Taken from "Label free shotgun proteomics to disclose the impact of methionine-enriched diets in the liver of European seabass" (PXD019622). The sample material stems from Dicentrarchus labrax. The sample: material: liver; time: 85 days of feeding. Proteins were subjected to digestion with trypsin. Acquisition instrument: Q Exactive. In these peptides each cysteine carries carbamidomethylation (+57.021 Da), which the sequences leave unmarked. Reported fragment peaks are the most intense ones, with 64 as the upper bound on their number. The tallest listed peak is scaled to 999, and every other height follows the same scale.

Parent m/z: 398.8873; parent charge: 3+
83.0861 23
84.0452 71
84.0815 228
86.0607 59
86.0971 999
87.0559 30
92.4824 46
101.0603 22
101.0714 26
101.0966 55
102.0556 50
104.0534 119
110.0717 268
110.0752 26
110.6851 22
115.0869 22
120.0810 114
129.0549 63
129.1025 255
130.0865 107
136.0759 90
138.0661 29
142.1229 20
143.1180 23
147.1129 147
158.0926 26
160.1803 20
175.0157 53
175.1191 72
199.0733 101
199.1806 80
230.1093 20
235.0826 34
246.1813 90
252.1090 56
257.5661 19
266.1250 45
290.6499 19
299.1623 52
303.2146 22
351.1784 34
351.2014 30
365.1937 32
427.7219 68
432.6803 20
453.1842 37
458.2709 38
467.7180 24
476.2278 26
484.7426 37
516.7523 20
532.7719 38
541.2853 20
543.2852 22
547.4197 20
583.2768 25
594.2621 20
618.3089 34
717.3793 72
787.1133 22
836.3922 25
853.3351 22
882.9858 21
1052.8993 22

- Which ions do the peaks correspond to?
  imm E-H2O at 84.0452 | imm K-NH3 at 84.0815 | imm L/I at 86.0971 | imm N at 87.0559 | imm E at 102.0556 | imm H at 110.0717 | y1-H2O at 129.1025 | y1-NH3 at 130.0865 | y1 at 147.1129 | a2 at 199.1806 | y2 at 246.1813 | internal-NH at 252.1090 | internal-NHV at 351.1784 | internal-LNH at 365.1937 | y7²⁺ at 427.7219 | y8-NH3²⁺ at 476.2278 | y8²⁺ at 484.7426 | y9-NH3²⁺ at 532.7719 | y9²⁺ at 541.2853 | y5 at 618.3089 | y6 at 717.3793

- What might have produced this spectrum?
  * ILNHVNEEVK: 0.99

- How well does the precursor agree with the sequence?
  The m/z should be 398.8874 in theory, so the error is -0.3 ppm.

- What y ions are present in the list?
  y1, y2, y5, y6, y7, y8 and y9.

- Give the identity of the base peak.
  Ion: imm L/I. m/z: 86.0971. Corresponds to the immonium ion of leucine or isoleucine.

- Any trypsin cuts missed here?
  Missed sites: 0.